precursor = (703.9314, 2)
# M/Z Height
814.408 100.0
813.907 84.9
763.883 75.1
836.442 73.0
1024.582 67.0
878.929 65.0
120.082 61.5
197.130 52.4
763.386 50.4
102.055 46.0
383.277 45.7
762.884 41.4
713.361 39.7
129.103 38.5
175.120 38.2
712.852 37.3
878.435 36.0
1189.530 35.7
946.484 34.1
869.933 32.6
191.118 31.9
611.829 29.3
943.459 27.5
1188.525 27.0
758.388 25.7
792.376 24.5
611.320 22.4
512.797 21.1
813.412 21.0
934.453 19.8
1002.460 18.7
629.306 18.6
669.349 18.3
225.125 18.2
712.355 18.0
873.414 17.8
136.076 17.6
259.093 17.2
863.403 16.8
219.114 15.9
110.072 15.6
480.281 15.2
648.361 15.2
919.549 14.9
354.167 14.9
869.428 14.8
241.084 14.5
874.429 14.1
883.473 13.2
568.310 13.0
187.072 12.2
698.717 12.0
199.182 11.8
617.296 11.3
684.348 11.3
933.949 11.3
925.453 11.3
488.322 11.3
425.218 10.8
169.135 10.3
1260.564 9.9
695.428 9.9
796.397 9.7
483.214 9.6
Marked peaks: 102.055 = immonium E; 175.120 = y1; 199.182 = a2; 383.277 = b3; 488.322 = y4; 512.797 = y9^2+; 695.428 = parent-17^2+; 919.549 = b8; 1024.582 = y9
Candidate: IIRPPVNEIISR
Chance of being right: 90%
Modifications: none | Elemental formula: C63H111N19O17 | Backbone bonds with an ion: 3 of 11 | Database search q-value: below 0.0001 | Precursor neutral mass: 1405.848 Da
Looks chimeric with: FAGEEDGYIYSR, charge 2, m/z 703.82; its peaks: 219.114 = b2; 425.218 = y3; 758.388 = y6; 873.414 = y7; 1002.460 = y8; 1188.525 = y10

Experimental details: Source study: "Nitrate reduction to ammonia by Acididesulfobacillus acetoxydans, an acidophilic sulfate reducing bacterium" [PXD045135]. Sample from Acididesulfobacillus acetoxydans. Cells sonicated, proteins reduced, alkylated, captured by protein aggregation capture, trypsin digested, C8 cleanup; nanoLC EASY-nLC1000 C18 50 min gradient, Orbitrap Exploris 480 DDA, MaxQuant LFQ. Conditions of this sample: strain: DSM 29876; material: cells; medium: anoxic basal medium with glycerol and yeast extract; time: mid-exponential phase; treatment: nitrate as electron acceptor (20 mM nitrate). Peptides were generated by digestion with trypsin. The peptide ions were fragmented by HCD; the mass spectrometer was Orbitrap Exploris 480.